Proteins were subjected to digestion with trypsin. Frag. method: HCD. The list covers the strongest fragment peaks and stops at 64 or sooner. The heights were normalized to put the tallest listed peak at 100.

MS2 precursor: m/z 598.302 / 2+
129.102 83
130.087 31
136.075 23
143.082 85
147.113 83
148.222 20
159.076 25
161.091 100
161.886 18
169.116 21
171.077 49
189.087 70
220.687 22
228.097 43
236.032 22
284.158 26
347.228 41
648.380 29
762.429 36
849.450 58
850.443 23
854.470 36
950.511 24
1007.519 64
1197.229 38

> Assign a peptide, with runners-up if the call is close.
STGTSNGMLSIK
Match confidence: 99%
Other possibilities: none

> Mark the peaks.
- y1-H2O, 129.102
- y1-NH3, 130.087
- y1, 147.113
- int TG, 159.076
- a2, 161.091
- b2-H2O, 171.077
- b2, 189.087
- b3-H2O, 228.097
- y3, 347.228
- y6, 648.380
- y7, 762.429
- y8, 849.450
- y9, 950.511
- y10, 1007.519